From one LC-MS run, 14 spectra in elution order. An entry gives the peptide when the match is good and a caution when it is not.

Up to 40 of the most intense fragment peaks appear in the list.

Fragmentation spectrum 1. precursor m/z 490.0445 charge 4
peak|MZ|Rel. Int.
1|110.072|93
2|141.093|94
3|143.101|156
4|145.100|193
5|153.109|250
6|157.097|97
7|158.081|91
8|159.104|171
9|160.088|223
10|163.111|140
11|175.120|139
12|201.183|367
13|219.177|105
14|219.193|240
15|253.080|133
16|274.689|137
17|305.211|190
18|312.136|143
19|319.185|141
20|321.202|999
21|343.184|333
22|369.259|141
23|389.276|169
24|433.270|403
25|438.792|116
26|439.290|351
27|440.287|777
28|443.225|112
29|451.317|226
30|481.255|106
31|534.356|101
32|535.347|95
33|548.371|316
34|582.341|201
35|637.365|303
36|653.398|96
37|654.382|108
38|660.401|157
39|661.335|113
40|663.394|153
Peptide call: [+304.2054]-QPTEDK[+304.2054]TPK[+304.2054] via the M+1 peak
Confidence: very strong
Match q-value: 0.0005
Protein's organism: Penaeus vannamei
Order not shown by the fragments: P2-T3, E4-T7
Peak identities: 451.317 -> y1 | 548.371 -> y2 | 274.689 -> y2^2 | 663.394 -> y6^2 | 433.270 -> b1 | 305.211 -> cleaved tag

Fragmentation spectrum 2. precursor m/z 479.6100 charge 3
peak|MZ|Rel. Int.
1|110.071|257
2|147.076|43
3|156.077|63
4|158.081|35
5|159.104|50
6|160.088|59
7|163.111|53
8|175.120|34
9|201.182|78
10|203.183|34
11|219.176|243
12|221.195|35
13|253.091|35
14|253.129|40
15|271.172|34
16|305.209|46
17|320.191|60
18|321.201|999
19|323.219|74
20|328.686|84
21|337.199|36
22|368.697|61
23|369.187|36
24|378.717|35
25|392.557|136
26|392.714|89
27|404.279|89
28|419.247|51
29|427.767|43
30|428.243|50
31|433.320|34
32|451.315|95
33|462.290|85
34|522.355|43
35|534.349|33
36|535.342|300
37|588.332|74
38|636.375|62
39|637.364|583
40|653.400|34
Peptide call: [+304.2054]-VHDQMAK[+304.2054]
Confidence: strong
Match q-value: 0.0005
Protein's organism: Penaeus vannamei
Peptide ends: one end was not made by the enzyme
Order not shown by the fragments: none
Peak identities: 451.315 -> y1 | 522.355 -> y2 | 404.279 -> b1 | 271.172 -> b2^2 | 328.686 -> b3^2 | 392.714 -> b4^2 | 110.071 -> Imm-H | 305.209 -> cleaved tag

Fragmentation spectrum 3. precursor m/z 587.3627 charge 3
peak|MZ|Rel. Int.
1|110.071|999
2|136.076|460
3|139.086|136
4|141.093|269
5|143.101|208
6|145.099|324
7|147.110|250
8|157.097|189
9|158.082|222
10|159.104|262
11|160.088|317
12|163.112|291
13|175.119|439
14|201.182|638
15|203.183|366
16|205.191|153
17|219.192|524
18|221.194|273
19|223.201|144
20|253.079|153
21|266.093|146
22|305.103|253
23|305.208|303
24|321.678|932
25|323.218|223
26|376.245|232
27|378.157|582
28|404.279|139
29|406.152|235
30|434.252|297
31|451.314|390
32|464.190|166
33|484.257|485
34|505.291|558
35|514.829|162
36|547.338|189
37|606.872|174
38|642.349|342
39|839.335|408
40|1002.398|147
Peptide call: [+304.2054]-EIPSPQVK[+304.2054]PR via the M+1 peak
Confidence: weak
Peak identities: 175.119 -> y1 | 514.829 -> y6^2 | 606.872 -> y8^2 | 434.252 -> b1 | 547.338 -> b2

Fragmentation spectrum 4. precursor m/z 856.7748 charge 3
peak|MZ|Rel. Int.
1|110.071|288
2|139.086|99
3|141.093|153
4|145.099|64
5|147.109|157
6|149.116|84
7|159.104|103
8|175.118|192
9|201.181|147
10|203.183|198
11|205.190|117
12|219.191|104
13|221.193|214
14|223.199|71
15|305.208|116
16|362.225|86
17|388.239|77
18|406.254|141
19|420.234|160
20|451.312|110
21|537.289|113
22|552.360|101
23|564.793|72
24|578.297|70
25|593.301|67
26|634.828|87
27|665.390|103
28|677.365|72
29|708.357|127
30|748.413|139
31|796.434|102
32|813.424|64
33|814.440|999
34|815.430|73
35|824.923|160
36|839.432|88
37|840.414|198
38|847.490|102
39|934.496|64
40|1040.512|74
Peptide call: [+304.2054]-DGTVAVSHGGTELGQGMN[+0.9840]TK[+304.2054]
Confidence: moderate
Other candidates: [+304.2054]-DGTVAVSHGGTELGQ[+0.9840]GMNTK[+304.2054], very weak
Peak identities for the first candidate: 451.312 -> y1 | 552.360 -> y2 | 1040.512 -> y7 | 420.234 -> b1 | 578.297 -> b3 | 677.365 -> b4 | 748.413 -> b5 | 847.490 -> b6 | 934.496 -> b7 | 564.793 -> b9^2 | 593.301 -> b10^2 | 708.357 -> b12^2 | 634.828 -> b11-H2O^2 | 110.071 -> Imm-H | 305.208 -> cleaved tag

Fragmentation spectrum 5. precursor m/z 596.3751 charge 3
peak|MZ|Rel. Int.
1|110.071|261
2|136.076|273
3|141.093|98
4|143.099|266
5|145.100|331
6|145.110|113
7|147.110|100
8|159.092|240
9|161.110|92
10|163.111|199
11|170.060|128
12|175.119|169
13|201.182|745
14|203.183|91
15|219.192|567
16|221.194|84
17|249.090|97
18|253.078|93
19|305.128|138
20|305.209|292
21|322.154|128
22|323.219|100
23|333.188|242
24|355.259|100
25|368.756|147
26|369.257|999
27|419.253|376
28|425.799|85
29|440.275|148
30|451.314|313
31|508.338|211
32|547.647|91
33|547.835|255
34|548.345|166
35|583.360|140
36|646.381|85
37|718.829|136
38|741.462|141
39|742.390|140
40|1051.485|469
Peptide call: [+304.2054]-K[+304.2054]IEDAIGK[+304.2054] via the M+1 peak
Confidence: very strong
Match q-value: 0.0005
Protein's organism: Penaeus vannamei
Order not shown by the fragments: E3-D4
Peak identities: 451.314 -> y1 | 508.338 -> y2 | 369.257 -> b1^2 | 425.799 -> b2^2 | 547.835 -> b4^2 | 583.360 -> b5^2 | 305.209 -> cleaved tag

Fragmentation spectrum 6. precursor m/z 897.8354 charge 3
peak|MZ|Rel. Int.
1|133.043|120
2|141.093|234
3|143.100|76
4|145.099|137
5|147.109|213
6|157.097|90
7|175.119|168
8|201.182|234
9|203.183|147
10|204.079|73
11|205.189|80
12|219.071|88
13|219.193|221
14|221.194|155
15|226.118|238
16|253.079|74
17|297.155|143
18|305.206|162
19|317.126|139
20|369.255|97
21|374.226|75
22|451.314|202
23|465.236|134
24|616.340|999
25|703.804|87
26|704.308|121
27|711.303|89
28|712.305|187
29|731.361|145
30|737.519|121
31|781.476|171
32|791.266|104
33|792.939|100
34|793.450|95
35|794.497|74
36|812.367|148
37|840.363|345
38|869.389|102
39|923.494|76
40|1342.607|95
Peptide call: [+304.2054]-K[+304.2054]PYSEATAQAIDEEVK[+304.2054]
Confidence: moderate
Peak identities: 451.314 -> y1 | 923.494 -> y5 | 737.519 -> b1 | 369.255 -> b1^2 | 792.939 -> b9^2

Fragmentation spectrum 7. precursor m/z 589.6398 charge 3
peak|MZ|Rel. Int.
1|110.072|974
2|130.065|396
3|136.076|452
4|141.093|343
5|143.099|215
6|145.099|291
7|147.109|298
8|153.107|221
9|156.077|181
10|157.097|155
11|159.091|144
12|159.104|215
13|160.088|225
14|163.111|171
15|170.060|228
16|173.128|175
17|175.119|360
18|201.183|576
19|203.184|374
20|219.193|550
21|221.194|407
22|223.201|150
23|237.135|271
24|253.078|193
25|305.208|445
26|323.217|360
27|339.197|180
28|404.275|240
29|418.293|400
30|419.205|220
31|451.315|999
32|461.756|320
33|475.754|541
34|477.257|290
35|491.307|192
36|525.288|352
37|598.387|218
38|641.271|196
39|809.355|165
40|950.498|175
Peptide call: VHMASDVSIDNFK[+304.2054]
Confidence: moderate
Peak identities: 451.315 -> y1 | 598.387 -> y2 | 237.135 -> b2 | 641.271 -> b6 | 809.355 -> b8-H2O | 110.072 -> Imm-H

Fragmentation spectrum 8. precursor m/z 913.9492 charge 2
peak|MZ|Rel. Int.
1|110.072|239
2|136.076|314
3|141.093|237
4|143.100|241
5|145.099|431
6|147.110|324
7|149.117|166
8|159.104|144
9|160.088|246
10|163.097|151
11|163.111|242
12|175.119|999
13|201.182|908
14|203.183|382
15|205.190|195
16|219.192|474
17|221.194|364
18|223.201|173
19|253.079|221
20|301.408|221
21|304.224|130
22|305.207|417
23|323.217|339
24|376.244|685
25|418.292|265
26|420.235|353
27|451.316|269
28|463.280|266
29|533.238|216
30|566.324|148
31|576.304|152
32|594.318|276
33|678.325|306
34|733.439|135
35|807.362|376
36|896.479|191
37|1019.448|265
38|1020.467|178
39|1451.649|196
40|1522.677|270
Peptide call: [+304.2054]-ASMLTPDEGAPYDR
Confidence: very strong
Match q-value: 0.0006
Protein's organism: Penaeus vannamei
Peptide ends: one end was not made by the enzyme
Order not shown by the fragments: L4-T5, P6-D7, G9-D13
Peak identities: 175.119 -> y1 | 678.325 -> y6 | 807.362 -> y7 | 1019.448 -> y9 | 1451.649 -> y13 | 376.244 -> b1 | 463.280 -> b2 | 594.318 -> b3 | 533.238 -> y4-NH3 | 576.304 -> b3-H2O | 566.324 -> a3 | 136.076 -> Imm-Y

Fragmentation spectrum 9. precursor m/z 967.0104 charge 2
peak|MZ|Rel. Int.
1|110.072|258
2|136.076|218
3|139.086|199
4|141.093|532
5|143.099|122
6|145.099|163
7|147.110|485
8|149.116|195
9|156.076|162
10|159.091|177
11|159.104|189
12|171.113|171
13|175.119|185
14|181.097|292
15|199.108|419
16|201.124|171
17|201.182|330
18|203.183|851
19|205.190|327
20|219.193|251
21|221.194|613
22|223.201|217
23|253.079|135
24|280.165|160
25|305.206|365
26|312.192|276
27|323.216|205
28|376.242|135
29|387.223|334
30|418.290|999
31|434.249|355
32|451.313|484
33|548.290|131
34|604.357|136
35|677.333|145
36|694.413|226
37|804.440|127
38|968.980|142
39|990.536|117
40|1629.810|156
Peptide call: [+304.2054]-ENEGTGFSIGWK[+304.2054]
Confidence: weak
Peak identities: 451.313 -> y1 | 694.413 -> y3 | 434.249 -> b1 | 548.290 -> b2 | 677.333 -> b3 | 159.091 -> Imm-W

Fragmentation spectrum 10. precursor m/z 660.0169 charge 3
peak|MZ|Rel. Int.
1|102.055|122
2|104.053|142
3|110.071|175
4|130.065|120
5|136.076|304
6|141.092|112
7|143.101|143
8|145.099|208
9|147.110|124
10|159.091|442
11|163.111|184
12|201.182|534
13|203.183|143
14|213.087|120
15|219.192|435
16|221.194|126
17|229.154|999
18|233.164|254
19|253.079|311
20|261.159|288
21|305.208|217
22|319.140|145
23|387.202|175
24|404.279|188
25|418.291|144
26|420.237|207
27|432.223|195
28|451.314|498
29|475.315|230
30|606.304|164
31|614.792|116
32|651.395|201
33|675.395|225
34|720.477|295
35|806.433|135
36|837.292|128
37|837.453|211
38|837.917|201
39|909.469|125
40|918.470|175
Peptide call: no peptide assigned

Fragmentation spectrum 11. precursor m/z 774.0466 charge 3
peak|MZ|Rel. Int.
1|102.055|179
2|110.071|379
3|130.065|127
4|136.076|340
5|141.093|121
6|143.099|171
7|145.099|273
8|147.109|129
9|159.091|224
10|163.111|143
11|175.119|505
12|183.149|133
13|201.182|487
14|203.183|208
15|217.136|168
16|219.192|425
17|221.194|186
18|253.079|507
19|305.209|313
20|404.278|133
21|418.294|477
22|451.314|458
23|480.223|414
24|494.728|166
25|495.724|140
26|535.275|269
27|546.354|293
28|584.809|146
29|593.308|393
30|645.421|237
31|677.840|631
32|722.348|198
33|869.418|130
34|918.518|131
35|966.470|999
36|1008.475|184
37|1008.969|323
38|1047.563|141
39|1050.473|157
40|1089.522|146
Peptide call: [+304.2054]-LQVSGEEVADPFEISSMR plus a sodium ion in place of a proton (+21.982 Da), site not determined
Confidence: strong
Protein's organism: Penaeus vannamei
Peak identities: 175.119 -> y1 | 480.223 -> y4 | 593.308 -> y5 | 722.348 -> y6 | 869.418 -> y7 | 966.470 -> y8 | 418.294 -> b1 | 546.354 -> b2 | 645.421 -> b3 | 918.518 -> b6 | 102.055 -> Imm-E

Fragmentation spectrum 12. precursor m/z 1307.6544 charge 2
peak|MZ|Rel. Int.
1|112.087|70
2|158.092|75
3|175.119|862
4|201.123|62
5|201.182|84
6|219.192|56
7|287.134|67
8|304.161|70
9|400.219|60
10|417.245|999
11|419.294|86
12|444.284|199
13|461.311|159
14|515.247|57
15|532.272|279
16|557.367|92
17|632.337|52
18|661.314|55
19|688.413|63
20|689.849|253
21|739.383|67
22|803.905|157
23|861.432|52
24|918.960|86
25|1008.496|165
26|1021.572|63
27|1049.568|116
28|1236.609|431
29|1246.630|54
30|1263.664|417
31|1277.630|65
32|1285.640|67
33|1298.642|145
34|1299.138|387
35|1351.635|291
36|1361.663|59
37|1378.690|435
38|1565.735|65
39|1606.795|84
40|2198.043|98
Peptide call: [+304.2054]-RLMSQEVDDVEFTVEDLER
Confidence: very strong
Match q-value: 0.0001
Protein's organism: Penaeus vannamei
Peptide ends: one end was not made by the enzyme
Order not shown by the fragments: L2-E6, V7-D8, T13-V14
Peak identities: 175.119 -> y1 | 304.161 -> y2 | 417.245 -> y3 | 532.272 -> y4 | 661.314 -> y5 | 861.432 -> y7 | 1008.496 -> y8 | 1236.609 -> y10 | 1351.635 -> y11 | 1565.735 -> y13 | 461.311 -> b1 | 1049.568 -> b6 | 1263.664 -> b8 | 1378.690 -> b9 | 689.849 -> b9^2 | 739.383 -> b10^2 | 1606.795 -> b11 | 803.905 -> b11^2 | 2198.043 -> b16 | 158.092 -> y1-NH3 | 287.134 -> y2-NH3 | 400.219 -> y3-NH3 | 515.247 -> y4-NH3 | 557.367 -> b2-NH3 | 688.413 -> b3-NH3 | 1246.630 -> b8-NH3 | 1361.663 -> b9-NH3 | 918.960 -> b13-H2O^2 | 1021.572 -> a6 | 1298.642 -> p-H2O^2 | 1299.138 -> p-NH3^2 | 201.123 -> int. TV | 112.087 -> Imm-R-NH3

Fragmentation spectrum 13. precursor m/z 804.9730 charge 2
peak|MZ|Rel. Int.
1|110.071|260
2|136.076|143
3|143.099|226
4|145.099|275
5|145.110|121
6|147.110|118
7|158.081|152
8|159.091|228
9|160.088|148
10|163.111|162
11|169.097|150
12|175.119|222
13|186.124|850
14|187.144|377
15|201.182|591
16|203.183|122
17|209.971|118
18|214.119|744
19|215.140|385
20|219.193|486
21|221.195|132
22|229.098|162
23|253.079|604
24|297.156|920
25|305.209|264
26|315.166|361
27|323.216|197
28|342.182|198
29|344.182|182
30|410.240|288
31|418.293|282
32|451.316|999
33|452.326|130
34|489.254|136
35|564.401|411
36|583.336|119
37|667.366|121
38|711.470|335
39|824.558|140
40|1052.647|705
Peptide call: NVTLEPMLFLK[+304.2054]
Confidence: very strong
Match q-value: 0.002
Protein's organism: Penaeus vannamei
Order not shown by the fragments: N1-V2, L4-E5, P6-M7
Peak identities: 451.316 -> y1 | 564.401 -> y2 | 711.470 -> y3 | 824.558 -> y4 | 1052.647 -> y6 | 214.119 -> b2 | 315.166 -> b3 | 297.156 -> b3-H2O | 410.240 -> b4-H2O | 186.124 -> a2 | 187.144 -> int. TL-CO | 215.140 -> int. TL | 229.098 -> int. PM | 342.182 -> int. PML | 344.182 -> int. TLE | 489.254 -> int. PMLF | 305.209 -> cleaved tag

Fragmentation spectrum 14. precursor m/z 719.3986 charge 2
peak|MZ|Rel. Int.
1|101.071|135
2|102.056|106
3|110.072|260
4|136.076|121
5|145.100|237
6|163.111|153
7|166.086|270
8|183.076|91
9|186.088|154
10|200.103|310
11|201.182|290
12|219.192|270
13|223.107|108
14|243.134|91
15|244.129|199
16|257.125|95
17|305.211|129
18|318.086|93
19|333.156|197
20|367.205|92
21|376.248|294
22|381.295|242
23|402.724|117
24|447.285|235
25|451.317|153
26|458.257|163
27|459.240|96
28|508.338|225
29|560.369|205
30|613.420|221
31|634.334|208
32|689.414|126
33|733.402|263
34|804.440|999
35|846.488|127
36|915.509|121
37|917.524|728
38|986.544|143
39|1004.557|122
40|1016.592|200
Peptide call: [+304.2054]-AALEDLVAQGF
Confidence: very strong
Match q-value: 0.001
Protein's organism: Penaeus vannamei
Peptide ends: one end was not made by the enzyme
Order not shown by the fragments: A8-Q9
Peak identities: 166.086 -> y1 | 223.107 -> y2 | 376.248 -> b1 | 447.285 -> b2 | 560.369 -> b3 | 689.414 -> b4 | 804.440 -> b5 | 917.524 -> b6 | 1016.592 -> b7 | 333.156 -> y3-H2O | 257.125 -> int. AQG | 101.071 -> Imm-Q | 102.056 -> Imm-E | 305.211 -> cleaved tag

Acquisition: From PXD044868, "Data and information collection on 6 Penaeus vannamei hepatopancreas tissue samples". Taxon: Penaeus vannamei. Hepatopancreas protein extraction, iTRAQ labelling of pooled subgroups (3 per group), LC-MS/MS on a Q Exactive HF. Sample details: material: hepatopancreas; treatment: white spot syndrome virus infection; time: 12 h post infection. For digestion, trypsin was used. Run on Q Exactive HF.